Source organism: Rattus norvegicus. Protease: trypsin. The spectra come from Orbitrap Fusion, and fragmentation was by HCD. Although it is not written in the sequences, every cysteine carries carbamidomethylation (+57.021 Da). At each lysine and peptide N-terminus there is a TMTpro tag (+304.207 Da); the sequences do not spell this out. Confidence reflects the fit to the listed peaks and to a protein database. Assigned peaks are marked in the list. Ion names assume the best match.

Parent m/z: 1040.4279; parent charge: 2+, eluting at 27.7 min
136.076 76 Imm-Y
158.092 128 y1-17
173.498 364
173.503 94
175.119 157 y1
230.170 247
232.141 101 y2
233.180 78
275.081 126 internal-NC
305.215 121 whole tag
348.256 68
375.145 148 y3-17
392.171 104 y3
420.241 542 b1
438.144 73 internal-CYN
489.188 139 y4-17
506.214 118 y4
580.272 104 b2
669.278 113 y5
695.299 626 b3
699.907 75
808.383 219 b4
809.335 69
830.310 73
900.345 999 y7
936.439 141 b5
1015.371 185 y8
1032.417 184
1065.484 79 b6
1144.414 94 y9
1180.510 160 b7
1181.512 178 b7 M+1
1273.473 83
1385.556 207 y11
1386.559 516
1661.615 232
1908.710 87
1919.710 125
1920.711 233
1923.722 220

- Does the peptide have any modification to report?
  No reportable modification.

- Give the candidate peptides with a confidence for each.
  DCDLQEDACYNCGR
Reliability: 0.99
Competing matches: none